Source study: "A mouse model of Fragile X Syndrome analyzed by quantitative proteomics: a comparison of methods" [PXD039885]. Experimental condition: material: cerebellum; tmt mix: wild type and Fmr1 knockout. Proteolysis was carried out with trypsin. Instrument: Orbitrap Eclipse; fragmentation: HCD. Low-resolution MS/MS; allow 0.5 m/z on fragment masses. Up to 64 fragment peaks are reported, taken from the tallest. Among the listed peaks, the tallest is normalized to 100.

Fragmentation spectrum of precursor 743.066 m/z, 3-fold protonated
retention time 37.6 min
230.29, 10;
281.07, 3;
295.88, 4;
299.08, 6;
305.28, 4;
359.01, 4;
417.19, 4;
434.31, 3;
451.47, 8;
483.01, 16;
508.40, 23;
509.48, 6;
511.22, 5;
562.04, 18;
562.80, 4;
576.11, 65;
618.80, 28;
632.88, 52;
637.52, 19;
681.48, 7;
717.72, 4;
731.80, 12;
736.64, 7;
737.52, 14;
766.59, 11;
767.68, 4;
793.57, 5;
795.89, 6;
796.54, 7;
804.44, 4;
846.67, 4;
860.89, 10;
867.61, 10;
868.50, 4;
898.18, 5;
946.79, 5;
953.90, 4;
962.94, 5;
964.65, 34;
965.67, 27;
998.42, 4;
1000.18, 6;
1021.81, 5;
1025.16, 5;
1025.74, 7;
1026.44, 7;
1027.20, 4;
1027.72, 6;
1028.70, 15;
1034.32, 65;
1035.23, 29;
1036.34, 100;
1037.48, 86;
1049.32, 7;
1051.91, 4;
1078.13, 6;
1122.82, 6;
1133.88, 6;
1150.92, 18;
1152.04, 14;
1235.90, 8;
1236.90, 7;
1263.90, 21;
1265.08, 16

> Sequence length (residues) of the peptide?
Residue count: 14.

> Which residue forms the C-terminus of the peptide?
Residue: lysine (K).

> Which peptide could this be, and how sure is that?
(+304.21)-ERYGPNELPTEEGK(+304.21)
Reliability: 0.99

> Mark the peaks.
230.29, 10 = ?;
281.07, 3 = ?;
295.88, 4 = b2^2;
299.08, 6 = ?;
305.28, 4 = ?;
359.01, 4 = ?;
417.19, 4 = ?;
434.31, 3 = ?;
451.47, 8 = y1;
483.01, 16 = y6^2;
508.40, 23 = y2;
509.48, 6 = y2 isotope;
511.22, 5 = ?;
562.04, 18 = ?;
562.80, 4 = ?;
576.11, 65 = b7^2;
618.80, 28 = ?;
632.88, 52 = ?;
637.52, 19 = y3;
681.48, 7 = ?;
717.72, 4 = ?;
731.80, 12 = b10^2;
736.64, 7 = ?;
737.52, 14 = precursor-H2O^3;
766.59, 11 = y4;
767.68, 4 = y4 isotope;
793.57, 5 = b4-NH3;
795.89, 6 = ?;
796.54, 7 = ?;
804.44, 4 = ?;
846.67, 4 = ?;
860.89, 10 = b12^2;
867.61, 10 = y5;
868.50, 4 = y5 isotope;
898.18, 5 = ?;
946.79, 5 = ?;
953.90, 4 = ?;
962.94, 5 = ?;
964.65, 34 = y6;
965.67, 27 = ?;
998.42, 4 = ?;
1000.18, 6 = ?;
1021.81, 5 = b6;
1025.16, 5 = ?;
1025.74, 7 = ?;
1026.44, 7 = ?;
1027.20, 4 = ?;
1027.72, 6 = ?;
1028.70, 15 = ?;
1034.32, 65 = ?;
1035.23, 29 = ?;
1036.34, 100 = ?;
1037.48, 86 = ?;
1049.32, 7 = ?;
1051.91, 4 = ?;
1078.13, 6 = ?;
1122.82, 6 = ?;
1133.88, 6 = ?;
1150.92, 18 = ?;
1152.04, 14 = ?;
1235.90, 8 = ?;
1236.90, 7 = ?;
1263.90, 21 = b8;
1265.08, 16 = b8 isotope

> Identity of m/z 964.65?
The ion at m/z 964.65 is y6, corresponding to the last 6 residues (PTEEGK), charge 1+.

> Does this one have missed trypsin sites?
1 left uncut: after R2.

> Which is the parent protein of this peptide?
Sarcoplasmic/endoplasmic reticulum calcium ATPase 3 (Atp2a3, Q64518), residues 34 to 47.

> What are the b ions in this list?
b2, b6, b7, b8, b10 and b12.